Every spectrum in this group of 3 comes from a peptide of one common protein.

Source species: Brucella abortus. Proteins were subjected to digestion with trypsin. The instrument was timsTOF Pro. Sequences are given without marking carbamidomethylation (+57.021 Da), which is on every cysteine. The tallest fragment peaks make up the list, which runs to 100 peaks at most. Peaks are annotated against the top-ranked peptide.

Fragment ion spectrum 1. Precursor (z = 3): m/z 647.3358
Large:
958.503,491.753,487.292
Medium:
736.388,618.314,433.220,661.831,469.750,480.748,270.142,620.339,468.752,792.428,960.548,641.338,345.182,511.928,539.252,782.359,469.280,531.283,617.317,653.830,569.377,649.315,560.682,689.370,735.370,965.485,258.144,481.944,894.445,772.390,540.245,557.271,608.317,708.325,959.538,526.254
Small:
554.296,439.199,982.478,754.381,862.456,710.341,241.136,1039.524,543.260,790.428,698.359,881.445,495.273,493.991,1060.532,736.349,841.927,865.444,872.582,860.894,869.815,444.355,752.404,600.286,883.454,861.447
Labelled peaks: 487.292 is y5 | 689.370 is y7 +AM | 345.182 is y7 2+ | 790.428 is y8 +T | 861.447 is y9 +A | 958.503 is y10 +P | 841.927 is y17 2+ | 258.144 is b2 +EK | 554.296 is b5 +PAQ | 881.445 is b8 +AQQ | 982.478 is b9 +T | 491.753 is b9 2+ | 661.831 is b13 2+ | 469.280 is y5-H2O | 772.390 is y8-H2O | 735.370 is b7-H2O | 736.349 is b7-NH3 | 965.485 is b9-NH3 | 617.317 is b12-H2O 2+ | 641.338 is precursor-H2O 3+ | 270.142 is int(TPA)
Proposed peptide: EKPAQAQQTPATAMPATAK
P(correct): 99%

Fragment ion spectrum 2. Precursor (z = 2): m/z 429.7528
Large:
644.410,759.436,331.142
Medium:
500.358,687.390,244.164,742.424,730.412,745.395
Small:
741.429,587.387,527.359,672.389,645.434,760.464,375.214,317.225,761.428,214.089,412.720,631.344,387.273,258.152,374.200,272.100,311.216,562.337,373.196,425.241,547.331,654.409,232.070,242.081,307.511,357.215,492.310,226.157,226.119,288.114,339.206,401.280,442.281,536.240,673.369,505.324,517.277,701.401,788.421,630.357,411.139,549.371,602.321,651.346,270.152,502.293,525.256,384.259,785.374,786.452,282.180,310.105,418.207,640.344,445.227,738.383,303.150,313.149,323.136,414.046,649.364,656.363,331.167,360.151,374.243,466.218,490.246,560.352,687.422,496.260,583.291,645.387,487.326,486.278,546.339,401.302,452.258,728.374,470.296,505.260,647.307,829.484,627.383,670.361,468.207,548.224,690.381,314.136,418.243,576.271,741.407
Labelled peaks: 500.358 is y4 | 587.387 is y5 +S | 644.410 is y6 +G | 759.436 is y7 +D | 384.259 is y3-NH3 | 627.383 is y6-NH3 | 741.429 is y7-H2O | 357.215 is int(GSVI)
Proposed peptide: VDGSVIIR
P(correct): 90%

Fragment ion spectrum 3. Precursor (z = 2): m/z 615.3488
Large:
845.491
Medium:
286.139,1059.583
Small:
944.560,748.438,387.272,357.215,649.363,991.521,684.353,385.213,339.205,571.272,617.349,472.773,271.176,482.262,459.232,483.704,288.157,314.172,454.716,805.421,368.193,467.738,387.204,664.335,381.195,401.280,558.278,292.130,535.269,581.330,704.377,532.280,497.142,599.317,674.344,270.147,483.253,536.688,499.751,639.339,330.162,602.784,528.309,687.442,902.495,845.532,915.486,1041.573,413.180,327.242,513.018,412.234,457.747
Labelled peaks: 387.272 is y3 +VLR | 649.363 is y5 +FD | 748.438 is y6 +V | 845.491 is y7 +P | 944.560 is y8 +V | 1059.583 is y9 +D | 286.139 is b3 +AVD | 385.213 is b4 +V | 482.262 is b5 +P | 581.330 is b6 +V | 271.176 is y2-NH3 | 1041.573 is y9-H2O | 357.215 is a4 | 314.172 is int(VDV)
Proposed peptide: AVDVPVFDVLR
P(correct): 99%

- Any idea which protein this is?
  LysM domain protein (BruAb1_0463, Q57ES6).

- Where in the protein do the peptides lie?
  EKPAQAQQTPATAMPATAK (52-70), AVDVPVFDVLR (71-81), VDGSVIIR (334-341).

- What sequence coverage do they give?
  Coverage 9% (38/404 residues).